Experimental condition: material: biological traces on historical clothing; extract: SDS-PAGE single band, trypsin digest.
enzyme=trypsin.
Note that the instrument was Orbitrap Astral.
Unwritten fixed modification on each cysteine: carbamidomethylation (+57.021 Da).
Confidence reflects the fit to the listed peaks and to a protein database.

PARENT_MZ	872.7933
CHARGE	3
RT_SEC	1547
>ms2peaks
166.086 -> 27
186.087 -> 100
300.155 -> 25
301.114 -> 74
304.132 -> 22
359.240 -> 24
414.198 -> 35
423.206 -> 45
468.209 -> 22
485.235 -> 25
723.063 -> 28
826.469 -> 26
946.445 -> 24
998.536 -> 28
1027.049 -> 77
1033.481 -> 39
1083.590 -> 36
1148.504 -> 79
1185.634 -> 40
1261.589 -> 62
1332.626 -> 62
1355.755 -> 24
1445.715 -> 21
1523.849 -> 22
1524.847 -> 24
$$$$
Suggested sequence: VM[Oxidation]GFIGGTADKPAPITDKEAEAILR 0.90
Monoisotopic mass: 2615.3629 Da; Cleavages seen: 8 of 24; Neutral mass: 2615.358 Da; Order not fixed by the main ion series: V1-M2, G7-D10, P12-A13, P14-R25
Peak annotations:
304.132  b3
826.469  y15^2
998.536  y19^2
1027.049  y20^2
1083.590  y21^2
1185.634  y23^2
1355.755  y12
1523.849  y14
1524.847  y14 iso1
Another precursor seems to contribute: NADLALDSEEVDDLAR, 2+, precursor 873.41. Ions: b2 186.087, b3 301.114, y3 359.240, b4 414.198, b5 485.235, y8 946.445, y9 1033.481, y10 1148.504, y11 1261.589, y12 1332.626, y13 1445.715